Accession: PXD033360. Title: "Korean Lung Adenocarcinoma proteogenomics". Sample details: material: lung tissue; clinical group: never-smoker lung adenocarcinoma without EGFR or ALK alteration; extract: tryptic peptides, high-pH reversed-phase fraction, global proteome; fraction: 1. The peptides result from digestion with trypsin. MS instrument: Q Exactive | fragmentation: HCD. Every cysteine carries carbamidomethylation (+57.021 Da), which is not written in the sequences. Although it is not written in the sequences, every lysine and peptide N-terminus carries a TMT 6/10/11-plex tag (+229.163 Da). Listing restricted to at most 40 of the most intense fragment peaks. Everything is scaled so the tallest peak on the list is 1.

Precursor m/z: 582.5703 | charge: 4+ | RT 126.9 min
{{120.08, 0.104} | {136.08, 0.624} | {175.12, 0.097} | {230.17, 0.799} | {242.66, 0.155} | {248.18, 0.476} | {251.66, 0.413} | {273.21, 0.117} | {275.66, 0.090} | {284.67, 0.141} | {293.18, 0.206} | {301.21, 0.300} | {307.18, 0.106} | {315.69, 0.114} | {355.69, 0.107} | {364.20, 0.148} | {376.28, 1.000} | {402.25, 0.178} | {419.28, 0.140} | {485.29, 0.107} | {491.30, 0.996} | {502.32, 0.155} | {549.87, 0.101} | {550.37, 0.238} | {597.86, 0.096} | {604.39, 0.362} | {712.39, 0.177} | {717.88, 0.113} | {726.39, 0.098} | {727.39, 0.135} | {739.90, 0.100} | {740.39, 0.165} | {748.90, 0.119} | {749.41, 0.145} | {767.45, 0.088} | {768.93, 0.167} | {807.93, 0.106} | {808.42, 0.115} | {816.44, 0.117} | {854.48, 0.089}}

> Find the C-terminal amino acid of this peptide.
K = lysine.

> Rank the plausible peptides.
ATM[+15.9949]QNLNDRLASYLDK, good, 90%

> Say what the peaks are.
376.28 [y1], 491.30 [y2], 230.17 [whole tag], 136.08 [immonium Y], 604.39 [y3], 301.21 [b1], 402.25 [b2], 712.39 [y10^2], 768.93 [y11^2], 727.39 [b5-CH4SO], 273.21 [a1], 485.29 [b3-CH4SO], 597.86 [y8^2], 854.48 [y5], 767.45 [y4]